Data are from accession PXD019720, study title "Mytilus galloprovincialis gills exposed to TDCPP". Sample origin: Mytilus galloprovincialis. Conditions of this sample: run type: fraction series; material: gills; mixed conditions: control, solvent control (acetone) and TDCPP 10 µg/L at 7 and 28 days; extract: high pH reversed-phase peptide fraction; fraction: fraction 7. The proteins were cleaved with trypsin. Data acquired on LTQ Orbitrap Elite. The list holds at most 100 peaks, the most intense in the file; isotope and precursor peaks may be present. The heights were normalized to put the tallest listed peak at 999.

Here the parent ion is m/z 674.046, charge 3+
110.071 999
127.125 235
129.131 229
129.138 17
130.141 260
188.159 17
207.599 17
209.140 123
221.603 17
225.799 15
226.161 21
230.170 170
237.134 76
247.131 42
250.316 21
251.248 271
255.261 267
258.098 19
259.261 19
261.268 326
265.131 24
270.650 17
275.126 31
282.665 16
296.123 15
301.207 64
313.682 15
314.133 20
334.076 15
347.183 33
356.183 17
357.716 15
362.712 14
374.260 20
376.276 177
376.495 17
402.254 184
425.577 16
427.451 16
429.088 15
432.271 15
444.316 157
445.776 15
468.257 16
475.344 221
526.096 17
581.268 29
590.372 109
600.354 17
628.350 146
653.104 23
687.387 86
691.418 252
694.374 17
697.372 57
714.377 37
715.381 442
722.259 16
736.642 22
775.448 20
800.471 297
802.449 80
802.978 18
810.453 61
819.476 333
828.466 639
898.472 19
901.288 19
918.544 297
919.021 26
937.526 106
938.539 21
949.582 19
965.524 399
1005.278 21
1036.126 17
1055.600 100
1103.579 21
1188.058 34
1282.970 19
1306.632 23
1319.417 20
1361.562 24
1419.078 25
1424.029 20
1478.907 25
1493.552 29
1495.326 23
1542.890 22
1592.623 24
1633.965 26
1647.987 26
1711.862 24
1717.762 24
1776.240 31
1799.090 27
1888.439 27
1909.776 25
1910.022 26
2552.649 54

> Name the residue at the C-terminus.
Residue: lysine (K).

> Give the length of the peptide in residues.
14 amino acid residues.

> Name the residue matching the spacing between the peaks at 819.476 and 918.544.
A difference of 99.068 is observed; it matches valine (V), residue mass 99.068.

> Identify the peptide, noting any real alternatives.
  (tmt)-ATPESLHHVQTDVK(tmt) | almost certain

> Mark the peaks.
mz,ion
376.28,y1
475.34,y2
590.37,y3
691.42,y4
819.48,y5
918.54,y6
1055.60,y7
301.21,b1
402.25,b2
628.35,b4
715.38,b5
828.47,b6
965.52,b7
802.45,y5-NH3
697.37,b5-H2O
810.45,b6-H2O
374.26,a2
600.35,a4
687.39,a5
800.47,a6
937.53,a7
209.14,int(HV-CO)
237.13,int(HV)
247.13,int(HH-CO)
275.13,int(HH)
296.12,int(PES-H2O)
314.13,int(PES)
110.07,imm H
230.17,intact tag
127.13,reporter
129.13,reporter
129.14,reporter
130.14,reporter

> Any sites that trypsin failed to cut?
No missed sites.

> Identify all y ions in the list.
y1, y2, y3, y4, y5, y6 and y7.

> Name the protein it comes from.
Thymosin beta (MGAL_10B004180, A0A8B6DFA7), residues 21 to 34; it is shared, with other genes numbering 1.